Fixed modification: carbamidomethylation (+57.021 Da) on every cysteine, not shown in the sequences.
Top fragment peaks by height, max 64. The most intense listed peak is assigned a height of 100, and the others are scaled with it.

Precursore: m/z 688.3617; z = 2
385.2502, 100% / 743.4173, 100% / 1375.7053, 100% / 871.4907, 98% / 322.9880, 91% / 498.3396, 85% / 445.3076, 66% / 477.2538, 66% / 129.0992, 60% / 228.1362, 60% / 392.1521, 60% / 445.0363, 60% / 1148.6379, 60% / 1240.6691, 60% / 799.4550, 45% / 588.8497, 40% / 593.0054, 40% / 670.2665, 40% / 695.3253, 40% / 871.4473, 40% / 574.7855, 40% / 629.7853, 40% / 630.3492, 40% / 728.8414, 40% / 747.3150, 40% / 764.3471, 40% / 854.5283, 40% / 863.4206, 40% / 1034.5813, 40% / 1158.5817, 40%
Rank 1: INNYQMNIPLR
Posterior probability: 0.99
Modifications: none; Monoisotopic mass: 1374.7078 Da; Error: +0.8 ppm; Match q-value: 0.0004; Measured neutral mass: 1374.709 Da; Order taken from the database: I1-N2, N3-Y4, P9-R11
Ion assignments: 385.2502 -> y3+ | 498.3396 -> y4+ | 743.4173 -> y6+ | 871.4907 -> y7+ | 228.1362 -> b2+ | 764.3471 -> b6+ | 747.3150 -> b6-NH3+

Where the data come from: Cleavage enzyme: trypsin.